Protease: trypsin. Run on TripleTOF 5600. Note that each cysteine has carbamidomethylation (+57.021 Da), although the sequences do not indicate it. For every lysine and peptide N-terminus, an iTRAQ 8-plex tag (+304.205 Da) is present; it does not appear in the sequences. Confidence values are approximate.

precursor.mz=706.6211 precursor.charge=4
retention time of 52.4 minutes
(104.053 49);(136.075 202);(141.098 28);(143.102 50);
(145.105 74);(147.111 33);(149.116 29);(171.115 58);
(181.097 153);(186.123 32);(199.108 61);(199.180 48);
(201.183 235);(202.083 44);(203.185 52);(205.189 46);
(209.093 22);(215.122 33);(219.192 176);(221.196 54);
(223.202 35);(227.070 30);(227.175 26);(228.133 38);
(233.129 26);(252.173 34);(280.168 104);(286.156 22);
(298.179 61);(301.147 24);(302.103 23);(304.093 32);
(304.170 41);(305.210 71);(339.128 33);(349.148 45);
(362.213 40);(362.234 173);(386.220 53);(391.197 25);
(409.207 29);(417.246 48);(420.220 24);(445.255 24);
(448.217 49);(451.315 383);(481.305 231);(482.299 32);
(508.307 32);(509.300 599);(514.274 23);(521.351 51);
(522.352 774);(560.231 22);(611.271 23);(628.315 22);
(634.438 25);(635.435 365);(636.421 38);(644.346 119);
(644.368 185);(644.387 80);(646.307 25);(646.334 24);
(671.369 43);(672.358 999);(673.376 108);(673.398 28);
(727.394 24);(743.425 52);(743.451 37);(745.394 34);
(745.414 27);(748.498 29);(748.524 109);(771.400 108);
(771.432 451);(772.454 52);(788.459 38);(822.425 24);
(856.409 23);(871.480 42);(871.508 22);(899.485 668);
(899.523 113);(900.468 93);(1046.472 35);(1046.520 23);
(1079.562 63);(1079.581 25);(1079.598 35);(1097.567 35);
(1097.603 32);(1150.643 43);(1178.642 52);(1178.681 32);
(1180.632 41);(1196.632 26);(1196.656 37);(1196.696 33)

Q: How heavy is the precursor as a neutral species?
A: The expression (m/z − 1.00728) × 4 evaluates to 2822.455 Da.

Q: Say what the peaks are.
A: {"y1 +K": 451.315, "y2 +A": 522.352, "y3 +I": 635.435, "y4 +L": 748.524, "y8": 1180.632, "b1 +G": 362.234, "b2 +F": 509.300, "b3 +Y": 672.358, "b4 +V": 771.432, "b5 +Q": 899.485, "b7 +PT": 1097.603, "b8 +V": 1196.656, "b7-H2O": 1079.581, "b8-H2O": 1178.642, "a2": 481.305, "a3": 644.368, "internal-PT-H2O": 181.097, "internal-PT": 199.108, "internal-LI-CO": 199.180, "internal-LI": 227.175, "internal-VQ": 228.133, "internal-SNV": 301.147, "internal-DGM": 304.093, "internal-FSN": 349.148, "internal-YVQ": 391.197, "internal-VFSN": 448.217, "imm(M)": 104.053, "imm(Y)": 136.075, "whole tag": 305.210}

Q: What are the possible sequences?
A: GFYVQPTVFSNVEDGMLIAK
P(correct): 0.99

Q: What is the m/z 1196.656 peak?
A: It is b8 at m/z 1196.656: the first 8 residues (GFYVQPTV), charge 1+.

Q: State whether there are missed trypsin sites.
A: None present.

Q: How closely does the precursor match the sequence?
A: Theoretical m/z 706.6357; mass error -20.7 ppm.